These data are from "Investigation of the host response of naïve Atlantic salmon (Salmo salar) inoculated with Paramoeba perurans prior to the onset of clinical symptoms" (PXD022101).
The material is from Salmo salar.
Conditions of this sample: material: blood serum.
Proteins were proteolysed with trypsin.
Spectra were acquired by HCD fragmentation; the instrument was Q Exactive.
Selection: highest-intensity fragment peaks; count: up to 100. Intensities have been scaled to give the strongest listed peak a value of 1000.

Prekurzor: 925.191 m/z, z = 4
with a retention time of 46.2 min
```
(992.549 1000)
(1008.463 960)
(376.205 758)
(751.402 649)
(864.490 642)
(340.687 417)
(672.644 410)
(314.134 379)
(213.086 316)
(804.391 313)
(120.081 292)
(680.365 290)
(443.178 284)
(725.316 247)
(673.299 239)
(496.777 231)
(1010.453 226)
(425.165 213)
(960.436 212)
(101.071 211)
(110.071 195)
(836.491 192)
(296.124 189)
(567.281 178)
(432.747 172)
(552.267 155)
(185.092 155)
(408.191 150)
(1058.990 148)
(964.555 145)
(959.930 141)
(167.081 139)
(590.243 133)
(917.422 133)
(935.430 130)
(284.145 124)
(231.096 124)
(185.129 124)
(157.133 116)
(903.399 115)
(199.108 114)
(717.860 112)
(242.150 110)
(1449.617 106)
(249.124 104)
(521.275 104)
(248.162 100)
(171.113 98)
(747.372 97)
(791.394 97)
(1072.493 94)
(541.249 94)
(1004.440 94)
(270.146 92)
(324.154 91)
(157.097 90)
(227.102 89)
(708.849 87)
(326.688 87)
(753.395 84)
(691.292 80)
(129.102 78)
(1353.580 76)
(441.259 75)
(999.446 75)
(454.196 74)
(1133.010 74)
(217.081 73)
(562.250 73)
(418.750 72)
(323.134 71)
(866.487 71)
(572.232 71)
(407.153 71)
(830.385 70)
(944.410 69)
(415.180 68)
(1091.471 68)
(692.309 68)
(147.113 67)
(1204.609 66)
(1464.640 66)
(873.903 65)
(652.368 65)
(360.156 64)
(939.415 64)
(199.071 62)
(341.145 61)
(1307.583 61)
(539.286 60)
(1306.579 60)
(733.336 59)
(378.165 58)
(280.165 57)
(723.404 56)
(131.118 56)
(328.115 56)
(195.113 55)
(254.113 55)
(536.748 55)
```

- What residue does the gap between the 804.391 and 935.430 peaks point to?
  Spacing 131.039 -> methionine (M), residue mass 131.040.

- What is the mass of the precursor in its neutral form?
  (m/z − 1.00728) × 4 = 3696.735 Da.

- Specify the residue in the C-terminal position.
  Lysine, K.

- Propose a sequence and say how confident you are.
  RHC[Carbamidomethyl]ILAIQPDTEFTPPELDASSFHMGPELC[Carbamidomethyl]TK, very high

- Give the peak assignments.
  101.071: imm Q, 110.071: imm H, 120.081: imm F, 129.102: y1-H2O+, 147.113: y1+, 157.133: int LA-CO, 171.113: int TP-CO, 185.092: int PD-CO, 185.129: int LA, 195.113: int PP, 199.071: int DT-H2O, 199.108: int TP, 213.086: int PD, 217.081: int DT, 227.102: int PE, 231.096: int TE, 242.150: int IQ, 248.162: y2+, 249.124: int FT, 284.145: b4++, 296.124: int PDT-H2O, 314.134: int PDT, 324.154: int PPE, 340.687: b5++, 341.145: int QPD, 360.156: int TEF-H2O, 376.205: b6++, 378.165: int TEF, 408.191: y3+, 432.747: b7++, 443.178: int PDTE, 454.196: b3+, 496.777: b8++, 521.275: y4+, 536.748: y9++, 539.286: a4+, 552.267: int PPELD, 567.281: b4+, 590.243: int PDTEF, 652.368: a5+, 672.644: y18+++, 680.365: b5+, 691.292: int PDTEFT, 708.849: b12-H2O++, 717.860: b12++, 723.404: a6+, 747.372: y6+, 751.402: b6+, 791.394: b13++, 804.391: y7+, 836.491: a7+, 864.490: b7+, 917.422: y8-H2O+, 935.430: y8+, 959.930: y17++, 960.436: y17++ iso1, 964.555: a8+, 992.549: b8+, 1008.463: y18++, 1058.990: y19++, 1072.493: y9+, 1306.579: y11+, 1307.583: y11+ iso1

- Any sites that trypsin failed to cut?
  1 (after R1).

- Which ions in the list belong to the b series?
  b3, b4, b5, b6, b7, b8, b12 and b13.

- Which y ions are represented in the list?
  y1, y2, y3, y4, y6, y7, y8, y9, y11, y17, y18 and y19.